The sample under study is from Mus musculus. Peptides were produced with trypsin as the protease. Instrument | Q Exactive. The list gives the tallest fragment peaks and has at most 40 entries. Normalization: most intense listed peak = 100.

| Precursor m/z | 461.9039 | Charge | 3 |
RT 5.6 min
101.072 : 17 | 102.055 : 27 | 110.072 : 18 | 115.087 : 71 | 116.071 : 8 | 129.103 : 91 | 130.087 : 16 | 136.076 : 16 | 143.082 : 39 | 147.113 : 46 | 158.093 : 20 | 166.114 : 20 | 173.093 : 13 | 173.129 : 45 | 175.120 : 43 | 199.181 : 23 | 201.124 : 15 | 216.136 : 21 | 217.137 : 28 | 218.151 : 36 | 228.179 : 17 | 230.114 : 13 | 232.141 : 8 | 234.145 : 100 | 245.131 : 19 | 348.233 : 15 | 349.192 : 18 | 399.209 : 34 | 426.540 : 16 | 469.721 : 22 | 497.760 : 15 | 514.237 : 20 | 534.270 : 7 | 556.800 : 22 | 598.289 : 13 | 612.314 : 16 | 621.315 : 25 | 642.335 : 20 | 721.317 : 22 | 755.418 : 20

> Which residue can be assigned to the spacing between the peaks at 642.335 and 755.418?
The gap comes to 113.083. The residue that fits is leucine or isoleucine (L/I), residue mass 113.084.

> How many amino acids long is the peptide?
It contains 12 residues.

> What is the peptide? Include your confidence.
* AAETQQLKDHSR (confident)

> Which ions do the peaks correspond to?
101.072 imm(Q)
102.055 imm(E)
110.072 imm(H)
115.087 a_2
143.082 b_2
158.093 y_1-NH3
175.120 y_1
399.209 y_3
497.760 y_8-NH3²⁺
514.237 y_4
556.800 y_9²⁺
612.314 y_10-H2O²⁺
621.315 y_10²⁺
642.335 y_5
755.418 y_6

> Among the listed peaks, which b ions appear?
b2.

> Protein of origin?
Solute carrier organic anion transporter family member 4A1 (Slco4a1, Q8K078), residues 348 to 359.